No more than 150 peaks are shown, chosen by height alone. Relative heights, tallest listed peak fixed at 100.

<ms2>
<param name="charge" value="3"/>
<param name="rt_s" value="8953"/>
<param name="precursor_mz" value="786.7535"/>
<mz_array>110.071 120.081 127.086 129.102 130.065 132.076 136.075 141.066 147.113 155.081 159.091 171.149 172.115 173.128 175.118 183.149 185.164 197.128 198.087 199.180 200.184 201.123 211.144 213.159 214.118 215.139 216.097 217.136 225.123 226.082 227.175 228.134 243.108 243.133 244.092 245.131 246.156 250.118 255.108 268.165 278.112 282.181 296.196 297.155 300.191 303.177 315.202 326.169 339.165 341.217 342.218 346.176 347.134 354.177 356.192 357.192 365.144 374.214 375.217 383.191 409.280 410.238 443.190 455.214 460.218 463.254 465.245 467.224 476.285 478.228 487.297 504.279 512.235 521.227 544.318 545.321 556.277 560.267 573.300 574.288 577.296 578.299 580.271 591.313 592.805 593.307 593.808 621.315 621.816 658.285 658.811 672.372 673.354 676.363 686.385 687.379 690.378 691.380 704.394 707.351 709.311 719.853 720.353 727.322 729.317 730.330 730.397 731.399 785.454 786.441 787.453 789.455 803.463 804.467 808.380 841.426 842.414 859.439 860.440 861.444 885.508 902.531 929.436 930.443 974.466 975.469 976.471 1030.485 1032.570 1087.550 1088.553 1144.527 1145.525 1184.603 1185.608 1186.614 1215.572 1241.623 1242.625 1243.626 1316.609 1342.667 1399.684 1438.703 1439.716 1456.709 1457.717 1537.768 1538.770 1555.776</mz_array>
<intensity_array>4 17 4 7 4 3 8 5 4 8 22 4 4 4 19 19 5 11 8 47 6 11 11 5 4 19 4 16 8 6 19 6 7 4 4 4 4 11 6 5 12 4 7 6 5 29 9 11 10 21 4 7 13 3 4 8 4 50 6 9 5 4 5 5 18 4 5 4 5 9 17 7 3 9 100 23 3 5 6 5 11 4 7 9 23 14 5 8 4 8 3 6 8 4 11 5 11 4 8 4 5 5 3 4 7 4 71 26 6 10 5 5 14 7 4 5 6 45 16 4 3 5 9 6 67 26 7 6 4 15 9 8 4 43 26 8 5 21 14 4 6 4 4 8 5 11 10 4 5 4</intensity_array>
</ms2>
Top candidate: LINYSLVVGGTGPLDEWGIAGAR, 0.99
Mods: none
Molecular formula: C107H168N28O32
Calculated monoisotopic mass: 2357.2379 Da
Precursor error: +0.3 ppm
Share of listed intensity explained: 74%
Bond coverage: 21 of 22
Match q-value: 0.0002
Fragment assignments: 175.118 [y1], 246.156 [y2], 303.177 [y3], 374.214 [y4], 487.297 [y5], 544.318 [y6], 730.397 [y7], 859.439 [y8], 974.466 [y9], 1087.550 [y10], 1184.603 [y11], 592.805 [y11^2], 1241.623 [y12], 621.315 [y12^2], 1342.667 [y13], 1399.684 [y14], 1456.709 [y15], 1555.776 [y16], 227.175 [b2], 341.217 [b3], 504.279 [b4], 591.313 [b5], 704.394 [b6], 803.463 [b7], 902.531 [b8], 841.426 [y8-18], 842.414 [y8-17], 1438.703 [y15-18], 719.853 [y15-18^2], 1537.768 [y16-18], 573.300 [b5-18], 574.288 [b5-17], 686.385 [b6-18], 885.508 [b8-17], 199.180 [a2], 476.285 [a4], 127.086 [internal GP-28], 155.081 [internal GP], 173.128 [internal SL-28], 183.149 [internal PL-28], 185.164 [internal LV-28], 198.087 [internal GGT-18], 201.123 [internal SL], 211.144 [internal PL], 213.159 [internal LV], 214.118 [internal VGG], 216.097 [internal GGT], 228.134 [internal IN], 250.118 [internal NY-28], 268.165 [internal GPL], 278.112 [internal NY], 282.181 [internal SLV-18], 300.191 [internal SLV], 326.169 [internal PLD], 347.134 [internal NYS-18], 357.192 [internal WGI], 365.144 [internal NYS], 383.191 [internal GPLD], 455.214 [internal PLDE], 463.254 [internal YSLV], 478.228 [internal INYS], 136.075 [imm. Y], 159.091 [imm. W], 200.184 [a2 iso1], 342.218 [b3 iso1], 375.217 [y4 iso1], 545.321 [y6 iso1], 593.307 [y11^2 iso1], 593.808 [y11^2 iso2], 621.816 [y12^2 iso1], 720.353 [y15-18^2 iso1], 731.399 [y7 iso1], 804.467 [b7 iso1], 860.440 [y8 iso1], 861.444 [y8 iso2], 975.469 [y9 iso1], 976.471 [y9 iso2], 1088.553 [y10 iso1], 1185.608 [y11 iso1], 1186.614 [y11 iso2], 1242.625 [y12 iso1], 1243.626 [y12 iso2], 1439.716 [y15-18 iso1], 1457.717 [y15 iso1], 1538.770 [y16-18 iso1]

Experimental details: Sample details: organism: microbial mat metagenome (Epsilon- and Gammaproteobacteria); material: filamentous microbial biofilm; setting: shallow-water marine gas vent, about 3 m depth; extract: total protein, Laemmli buffer and urea, in-gel trypsin digest; method: label-free nanoLC-MS/MS, C18, Q Exactive HF, data-dependent acquisition. Proteins were subjected to digestion with trypsin.